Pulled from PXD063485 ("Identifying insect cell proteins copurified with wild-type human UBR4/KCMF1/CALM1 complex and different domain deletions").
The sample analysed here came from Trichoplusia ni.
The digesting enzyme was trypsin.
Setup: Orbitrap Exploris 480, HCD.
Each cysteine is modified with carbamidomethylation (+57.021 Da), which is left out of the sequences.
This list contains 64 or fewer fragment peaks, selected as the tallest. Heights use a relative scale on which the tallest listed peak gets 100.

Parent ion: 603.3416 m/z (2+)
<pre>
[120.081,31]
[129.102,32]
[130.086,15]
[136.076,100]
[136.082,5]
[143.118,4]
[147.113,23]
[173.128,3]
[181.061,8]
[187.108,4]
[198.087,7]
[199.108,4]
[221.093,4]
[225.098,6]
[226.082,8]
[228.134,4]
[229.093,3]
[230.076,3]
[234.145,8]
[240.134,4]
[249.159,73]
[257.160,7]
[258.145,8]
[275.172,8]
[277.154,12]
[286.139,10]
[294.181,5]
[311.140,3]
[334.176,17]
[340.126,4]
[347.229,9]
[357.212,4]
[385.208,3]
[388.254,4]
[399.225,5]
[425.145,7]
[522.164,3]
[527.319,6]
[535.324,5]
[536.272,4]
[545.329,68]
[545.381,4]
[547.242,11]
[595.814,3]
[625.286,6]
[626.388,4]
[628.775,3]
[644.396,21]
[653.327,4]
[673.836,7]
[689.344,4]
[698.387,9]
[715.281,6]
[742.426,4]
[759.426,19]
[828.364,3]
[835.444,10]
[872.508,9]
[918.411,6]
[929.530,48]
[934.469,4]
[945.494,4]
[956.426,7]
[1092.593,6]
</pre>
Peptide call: LYGLDVPTISK
How sure: 99%
Modifications: none
Calculated mass: 1204.6703 Da
Error: -1.4 ppm
Share of listed intensity explained: 67%
Backbone bonds with an ion: 9 of 10
Annotated peaks:
147.113  y(1)
234.145  y(2)
347.229  y(3)
545.329  y(5)
644.396  y(6)
759.426  y(7)
872.508  y(8)
929.530  y(9)
1092.593  y(10)
277.154  b(2)
334.176  b(3)
129.102  y(1)-H2O
130.086  y(1)-NH3
527.319  y(5)-H2O
626.388  y(6)-H2O
249.159  a(2)
199.108  internal PT
221.093  internal YG
286.139  internal GLD
385.208  internal GLDV
399.225  internal PTIS
136.076  imm. Y